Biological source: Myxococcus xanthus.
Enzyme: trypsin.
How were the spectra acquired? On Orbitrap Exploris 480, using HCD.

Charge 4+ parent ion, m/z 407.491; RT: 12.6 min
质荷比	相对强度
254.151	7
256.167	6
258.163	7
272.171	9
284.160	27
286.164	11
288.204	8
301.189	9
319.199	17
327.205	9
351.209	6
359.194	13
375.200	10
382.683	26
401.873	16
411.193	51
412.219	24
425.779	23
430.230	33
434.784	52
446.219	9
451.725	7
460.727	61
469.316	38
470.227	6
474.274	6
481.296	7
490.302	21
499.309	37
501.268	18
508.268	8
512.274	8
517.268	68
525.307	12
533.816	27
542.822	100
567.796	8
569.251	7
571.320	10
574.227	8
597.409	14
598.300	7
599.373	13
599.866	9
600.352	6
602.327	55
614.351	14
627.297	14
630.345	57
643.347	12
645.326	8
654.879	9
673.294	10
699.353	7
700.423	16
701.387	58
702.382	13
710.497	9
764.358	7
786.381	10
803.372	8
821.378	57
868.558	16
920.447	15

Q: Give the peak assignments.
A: 469.316: y4; 597.409: y5 +K; 710.497: y6 +L; 868.558: y8 +GT; 434.784: y8++; 499.309: y9++ +E; 542.822: y10++ +S; 599.373: y11++ +I; 430.230: b4; 630.345: b6 +IS; 425.779: y8-H2O++; 490.302: y9-H2O++; 533.816: y10-H2O++; 654.879: y12-NH3++; 284.160: b3-H2O; 412.219: b4-H2O; 525.307: b5-H2O; 571.320: b11-NH3++

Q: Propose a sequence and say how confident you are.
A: LTSQISEGTLKPKPK - 99%

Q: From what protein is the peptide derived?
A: Transcription termination/antitermination protein NusG (nusG, A0A4Y6CTL4), residues 108 to 122.

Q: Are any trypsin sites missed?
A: It has none.